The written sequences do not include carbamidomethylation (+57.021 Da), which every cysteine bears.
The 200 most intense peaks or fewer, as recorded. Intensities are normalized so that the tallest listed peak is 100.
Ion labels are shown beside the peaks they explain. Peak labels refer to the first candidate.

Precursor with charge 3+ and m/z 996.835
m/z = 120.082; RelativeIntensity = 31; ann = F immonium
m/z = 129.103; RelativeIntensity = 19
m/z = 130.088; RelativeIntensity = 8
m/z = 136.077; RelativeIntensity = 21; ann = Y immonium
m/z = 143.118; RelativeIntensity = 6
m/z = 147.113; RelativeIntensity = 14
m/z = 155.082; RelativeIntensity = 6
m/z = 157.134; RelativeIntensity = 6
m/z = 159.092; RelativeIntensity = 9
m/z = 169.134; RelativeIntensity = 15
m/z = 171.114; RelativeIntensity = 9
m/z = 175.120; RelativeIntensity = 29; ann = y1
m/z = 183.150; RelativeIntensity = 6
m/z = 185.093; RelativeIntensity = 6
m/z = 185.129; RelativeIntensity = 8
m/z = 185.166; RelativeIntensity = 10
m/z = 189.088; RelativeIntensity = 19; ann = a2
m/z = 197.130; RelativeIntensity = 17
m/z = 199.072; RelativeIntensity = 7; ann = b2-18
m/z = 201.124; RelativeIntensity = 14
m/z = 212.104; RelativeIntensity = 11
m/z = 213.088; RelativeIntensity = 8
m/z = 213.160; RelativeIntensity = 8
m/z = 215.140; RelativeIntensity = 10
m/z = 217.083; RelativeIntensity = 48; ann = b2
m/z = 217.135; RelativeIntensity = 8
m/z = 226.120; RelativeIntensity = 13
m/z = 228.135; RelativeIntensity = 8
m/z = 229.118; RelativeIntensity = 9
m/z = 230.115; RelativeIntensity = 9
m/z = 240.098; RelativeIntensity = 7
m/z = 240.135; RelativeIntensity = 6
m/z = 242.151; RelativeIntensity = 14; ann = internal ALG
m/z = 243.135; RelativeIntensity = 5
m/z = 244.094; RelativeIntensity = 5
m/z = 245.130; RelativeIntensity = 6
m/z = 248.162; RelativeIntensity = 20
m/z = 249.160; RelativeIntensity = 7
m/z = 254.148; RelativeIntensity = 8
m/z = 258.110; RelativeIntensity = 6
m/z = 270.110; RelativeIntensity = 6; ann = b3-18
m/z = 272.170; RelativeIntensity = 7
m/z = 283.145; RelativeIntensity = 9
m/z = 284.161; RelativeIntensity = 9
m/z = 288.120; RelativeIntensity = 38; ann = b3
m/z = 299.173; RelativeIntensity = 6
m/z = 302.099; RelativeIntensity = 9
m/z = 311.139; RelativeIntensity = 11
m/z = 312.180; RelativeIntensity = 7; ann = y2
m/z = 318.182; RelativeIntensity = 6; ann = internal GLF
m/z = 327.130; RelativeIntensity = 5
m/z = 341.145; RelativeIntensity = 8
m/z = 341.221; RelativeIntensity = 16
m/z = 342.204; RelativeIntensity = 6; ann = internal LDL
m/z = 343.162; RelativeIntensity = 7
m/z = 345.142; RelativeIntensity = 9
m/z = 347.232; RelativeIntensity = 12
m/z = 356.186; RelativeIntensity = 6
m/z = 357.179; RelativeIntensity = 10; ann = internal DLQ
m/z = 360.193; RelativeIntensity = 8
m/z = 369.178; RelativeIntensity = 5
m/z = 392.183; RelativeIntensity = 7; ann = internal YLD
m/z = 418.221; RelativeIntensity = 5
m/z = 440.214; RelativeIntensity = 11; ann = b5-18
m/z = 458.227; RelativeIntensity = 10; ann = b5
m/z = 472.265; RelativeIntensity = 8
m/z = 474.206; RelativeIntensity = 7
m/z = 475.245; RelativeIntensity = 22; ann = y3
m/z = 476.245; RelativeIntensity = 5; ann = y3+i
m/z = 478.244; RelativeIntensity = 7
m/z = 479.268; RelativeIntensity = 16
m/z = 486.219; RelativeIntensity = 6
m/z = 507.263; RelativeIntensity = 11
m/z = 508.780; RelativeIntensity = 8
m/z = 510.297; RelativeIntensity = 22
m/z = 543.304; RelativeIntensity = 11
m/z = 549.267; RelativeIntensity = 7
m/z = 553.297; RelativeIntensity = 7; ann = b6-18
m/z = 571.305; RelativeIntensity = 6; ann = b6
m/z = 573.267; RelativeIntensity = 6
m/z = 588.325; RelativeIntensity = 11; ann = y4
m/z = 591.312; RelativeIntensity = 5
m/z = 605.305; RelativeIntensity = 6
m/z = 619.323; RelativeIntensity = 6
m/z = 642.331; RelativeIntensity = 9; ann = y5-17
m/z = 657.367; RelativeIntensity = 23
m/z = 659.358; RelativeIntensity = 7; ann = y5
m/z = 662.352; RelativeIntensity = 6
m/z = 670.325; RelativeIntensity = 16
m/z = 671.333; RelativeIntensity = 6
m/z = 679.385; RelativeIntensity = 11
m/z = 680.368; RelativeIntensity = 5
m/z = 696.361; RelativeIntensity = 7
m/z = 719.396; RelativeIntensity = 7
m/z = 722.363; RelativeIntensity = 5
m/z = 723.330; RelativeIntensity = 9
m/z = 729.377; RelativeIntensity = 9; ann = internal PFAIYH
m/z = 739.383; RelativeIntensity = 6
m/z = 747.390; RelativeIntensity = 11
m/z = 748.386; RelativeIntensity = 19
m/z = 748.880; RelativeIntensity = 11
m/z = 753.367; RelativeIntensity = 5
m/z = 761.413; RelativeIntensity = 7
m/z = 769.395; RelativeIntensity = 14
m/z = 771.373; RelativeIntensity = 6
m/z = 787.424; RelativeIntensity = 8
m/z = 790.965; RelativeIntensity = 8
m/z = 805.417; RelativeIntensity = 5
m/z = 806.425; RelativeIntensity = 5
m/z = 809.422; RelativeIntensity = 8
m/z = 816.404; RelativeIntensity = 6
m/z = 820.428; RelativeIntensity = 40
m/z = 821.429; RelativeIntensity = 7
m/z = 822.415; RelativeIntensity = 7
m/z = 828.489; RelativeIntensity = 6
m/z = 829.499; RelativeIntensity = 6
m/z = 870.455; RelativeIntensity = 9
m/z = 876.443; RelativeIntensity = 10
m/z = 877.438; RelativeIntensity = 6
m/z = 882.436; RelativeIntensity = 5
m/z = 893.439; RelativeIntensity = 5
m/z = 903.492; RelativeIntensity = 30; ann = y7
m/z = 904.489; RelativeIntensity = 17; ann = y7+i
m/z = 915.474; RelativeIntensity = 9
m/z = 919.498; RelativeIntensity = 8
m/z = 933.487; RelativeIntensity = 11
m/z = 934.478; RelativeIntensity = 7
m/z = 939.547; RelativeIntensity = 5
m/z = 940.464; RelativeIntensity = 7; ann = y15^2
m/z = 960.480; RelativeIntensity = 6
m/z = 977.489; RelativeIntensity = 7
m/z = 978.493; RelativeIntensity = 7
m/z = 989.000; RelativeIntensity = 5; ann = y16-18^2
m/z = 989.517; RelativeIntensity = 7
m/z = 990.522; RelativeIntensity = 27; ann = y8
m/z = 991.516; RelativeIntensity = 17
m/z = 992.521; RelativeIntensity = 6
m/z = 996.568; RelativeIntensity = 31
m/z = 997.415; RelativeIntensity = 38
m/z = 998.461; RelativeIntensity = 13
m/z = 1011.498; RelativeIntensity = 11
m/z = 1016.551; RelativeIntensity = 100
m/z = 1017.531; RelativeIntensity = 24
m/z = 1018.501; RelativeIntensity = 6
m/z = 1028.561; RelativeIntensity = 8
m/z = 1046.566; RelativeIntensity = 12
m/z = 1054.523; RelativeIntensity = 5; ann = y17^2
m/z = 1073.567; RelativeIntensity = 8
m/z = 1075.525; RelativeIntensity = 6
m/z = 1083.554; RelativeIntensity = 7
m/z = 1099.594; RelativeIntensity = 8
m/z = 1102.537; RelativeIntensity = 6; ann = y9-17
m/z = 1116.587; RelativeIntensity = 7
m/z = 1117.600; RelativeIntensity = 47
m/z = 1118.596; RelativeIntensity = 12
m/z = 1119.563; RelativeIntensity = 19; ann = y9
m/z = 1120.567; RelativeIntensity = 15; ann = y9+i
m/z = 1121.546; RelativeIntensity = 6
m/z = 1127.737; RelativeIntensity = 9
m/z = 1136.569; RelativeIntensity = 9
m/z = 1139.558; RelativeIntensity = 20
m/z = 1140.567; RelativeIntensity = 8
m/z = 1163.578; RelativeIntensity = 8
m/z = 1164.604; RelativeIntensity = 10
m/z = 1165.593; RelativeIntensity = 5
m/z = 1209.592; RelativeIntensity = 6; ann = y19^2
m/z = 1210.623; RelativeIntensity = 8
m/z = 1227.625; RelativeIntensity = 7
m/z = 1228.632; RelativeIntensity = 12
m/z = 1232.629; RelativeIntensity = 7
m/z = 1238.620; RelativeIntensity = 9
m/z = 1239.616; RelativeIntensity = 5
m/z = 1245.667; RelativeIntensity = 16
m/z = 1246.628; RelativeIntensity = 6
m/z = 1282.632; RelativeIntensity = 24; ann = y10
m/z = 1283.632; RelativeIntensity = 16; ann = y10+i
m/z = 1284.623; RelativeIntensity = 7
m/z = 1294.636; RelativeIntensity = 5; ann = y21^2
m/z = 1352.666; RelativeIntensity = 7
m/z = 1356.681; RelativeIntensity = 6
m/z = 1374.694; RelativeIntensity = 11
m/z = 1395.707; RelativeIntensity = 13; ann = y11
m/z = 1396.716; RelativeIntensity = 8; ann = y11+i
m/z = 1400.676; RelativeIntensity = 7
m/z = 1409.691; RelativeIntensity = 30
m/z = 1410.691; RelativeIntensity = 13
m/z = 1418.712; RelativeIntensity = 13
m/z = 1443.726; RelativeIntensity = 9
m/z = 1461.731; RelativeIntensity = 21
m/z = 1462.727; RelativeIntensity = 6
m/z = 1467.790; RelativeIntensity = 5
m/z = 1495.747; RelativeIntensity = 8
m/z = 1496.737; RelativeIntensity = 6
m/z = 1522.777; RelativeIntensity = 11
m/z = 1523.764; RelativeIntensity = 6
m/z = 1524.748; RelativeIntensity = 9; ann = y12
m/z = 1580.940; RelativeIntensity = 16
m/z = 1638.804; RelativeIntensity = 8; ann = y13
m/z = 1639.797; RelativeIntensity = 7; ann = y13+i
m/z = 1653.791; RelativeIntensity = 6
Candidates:
1. SEALGLFYLDLQNELYESPFAIYHR [99%]
Chemical formula: C140H202N32O41 | Calculated monoisotopic mass: 2987.4705 Da | Explained intensity: 26% | Stretches of unproven order: S1-E2, F7-Y8, L9-D10, L11-Q12, P19-F20

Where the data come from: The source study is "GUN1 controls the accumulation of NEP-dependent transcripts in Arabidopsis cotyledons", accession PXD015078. Origin (species): Arabidopsis thaliana. Experimental condition: strain: Col-0; genotype: wild type; material: seedlings (cotyledons); treatment: none (no lincomycin); time: 6 days after sowing; extract: soluble protein fraction. The enzyme used for digestion was trypsin. Note that the instrument was Q Exactive.